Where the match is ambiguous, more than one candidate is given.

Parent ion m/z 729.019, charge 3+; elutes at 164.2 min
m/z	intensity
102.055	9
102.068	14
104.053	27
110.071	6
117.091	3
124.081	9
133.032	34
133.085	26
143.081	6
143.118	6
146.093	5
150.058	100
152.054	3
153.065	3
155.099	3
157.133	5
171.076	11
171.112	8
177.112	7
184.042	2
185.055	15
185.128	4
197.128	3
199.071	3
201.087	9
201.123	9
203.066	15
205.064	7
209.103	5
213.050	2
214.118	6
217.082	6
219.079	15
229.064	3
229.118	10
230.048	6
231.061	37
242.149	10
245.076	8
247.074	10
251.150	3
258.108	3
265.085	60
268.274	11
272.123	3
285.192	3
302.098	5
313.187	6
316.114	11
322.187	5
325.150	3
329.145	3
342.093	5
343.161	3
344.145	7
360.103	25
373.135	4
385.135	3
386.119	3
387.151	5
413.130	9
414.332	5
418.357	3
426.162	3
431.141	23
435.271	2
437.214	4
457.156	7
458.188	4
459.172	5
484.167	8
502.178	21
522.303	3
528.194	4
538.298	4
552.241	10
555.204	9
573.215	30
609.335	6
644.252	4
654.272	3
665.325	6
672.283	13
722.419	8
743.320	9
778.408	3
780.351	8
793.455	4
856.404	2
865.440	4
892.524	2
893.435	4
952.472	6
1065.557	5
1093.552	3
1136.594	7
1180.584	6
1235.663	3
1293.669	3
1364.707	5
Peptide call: DDEAAAVALSSLIHALDDLDM
ID confidence: 0.99
Elemental formula: C92H149N23O36S | Calculated monoisotopic mass: 2184.0256 Da | Intensity explained: 63% | Source protein: X-ray repair cross-complementing protein 5 (XRCC5, P13010) | Protein positions: 369-389 | Order not shown by the fragments: S10-L19
Annotated peaks:
| m/z | ion |
|---|---|
| 150.058 | y(1) |
| 265.085 | y(2) |
| 231.061 | b(2) |
| 573.215 | b(6) |
| 104.053 | imm M |
| 360.103 | b(3) |
| 431.141 | b(4) |
| 502.178 | b(5) |
| 203.066 | a(2) |
| 672.283 | b(7) |
| 316.114 | internal DEA |
| 229.118 | internal LD |
| 247.074 | y(2)-H2O |
| 242.149 | internal AAV |
| 743.320 | b(8) |
| 201.087 | internal EA |
| 102.055 | imm E |
| 555.204 | b(6)-H2O |
| 201.123 | internal LS |
| 413.130 | b(4)-H2O |
| 171.112 | internal AV |
| 484.167 | b(5)-H2O |
| 245.076 | internal DE |
| 344.145 | internal LDD |
| 217.082 | internal DE-CO |
| 313.187 | internal AAAV |
| 110.071 | imm H |
| 143.118 | internal AV-CO |
| 214.118 | internal AAA |
| 665.325 | y(12)++ |
| 143.081 | internal AA |
| 209.103 | internal HA |
| 459.172 | internal DDLD |
| 387.151 | internal DEAA |
| 157.133 | internal AL-CO |
| 322.187 | internal IHA |
| 342.093 | b(3)-H2O |
| 185.128 | internal AL |
| 437.214 | internal HALD |
| 272.123 | internal EAA |
| 654.272 | b(7)-H2O |
| 251.150 | internal IH |
| 343.161 | internal EAAA |
| 435.271 | internal LIHA |
| 856.404 | b(9) |
| 213.050 | b(2)-H2O |

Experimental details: Sample from Homo sapiens. Recorded for this sample: strain: SH-SY5Y; material: cells; genotype: tetracycline-inducible TrkA expression, induced; treatment: NGF, unstimulated control (SILAC mix); method: Q Exactive, triple SILAC labelling; silac time points: 0, 10, 45 min. Peptides were fragmented with HCD.